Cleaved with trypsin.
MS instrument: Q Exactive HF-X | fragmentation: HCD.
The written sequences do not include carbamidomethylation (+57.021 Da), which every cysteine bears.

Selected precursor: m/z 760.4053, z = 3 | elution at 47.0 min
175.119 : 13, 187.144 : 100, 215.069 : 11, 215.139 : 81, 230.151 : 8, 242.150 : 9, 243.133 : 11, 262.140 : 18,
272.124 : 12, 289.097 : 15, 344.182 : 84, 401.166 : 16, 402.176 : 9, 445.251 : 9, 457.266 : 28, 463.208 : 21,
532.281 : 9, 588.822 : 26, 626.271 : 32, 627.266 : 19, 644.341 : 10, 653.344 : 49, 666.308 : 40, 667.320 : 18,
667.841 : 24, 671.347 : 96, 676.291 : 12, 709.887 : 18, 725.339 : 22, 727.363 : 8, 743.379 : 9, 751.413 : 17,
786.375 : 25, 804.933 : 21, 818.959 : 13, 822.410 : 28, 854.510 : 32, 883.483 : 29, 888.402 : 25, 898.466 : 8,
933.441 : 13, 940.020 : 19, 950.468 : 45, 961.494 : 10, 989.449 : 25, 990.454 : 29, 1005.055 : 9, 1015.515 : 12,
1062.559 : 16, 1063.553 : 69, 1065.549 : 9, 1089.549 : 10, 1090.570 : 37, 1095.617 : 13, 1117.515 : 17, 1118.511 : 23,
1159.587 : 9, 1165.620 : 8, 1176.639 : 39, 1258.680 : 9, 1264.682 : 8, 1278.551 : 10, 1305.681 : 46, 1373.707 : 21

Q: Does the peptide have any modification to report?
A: Nope.

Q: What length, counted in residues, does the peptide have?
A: It has 21 residues.

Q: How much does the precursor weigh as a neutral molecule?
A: The expression (m/z − 1.00728) × 3 evaluates to 2278.194 Da.

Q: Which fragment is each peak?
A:
671.347: y6
1090.570: y20²⁺
883.483: y16²⁺
786.375: y7
804.933: b15²⁺
940.020: y17²⁺
401.166: b4
175.119: y1
818.959: y15²⁺
272.124: b3
1015.515: y9
445.251: y4
898.466: b8
1264.682: b12
1165.620: b11

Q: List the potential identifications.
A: VGDEIEVRPGIVTKDPEGNVR
Posterior probability: 0.99
Further peaks fit a co-eluting peptide: TLEILQRPGSYDK/2 at m/z 760.41, with b2 215.139, y2 262.140, b3 344.182, b4 457.266, y6 666.308, y7 822.410, b7 854.510, y8 950.468, y9 1063.553, b10 1095.617, y10 1176.639, b11 1258.680, y11 1305.681, b12 1373.707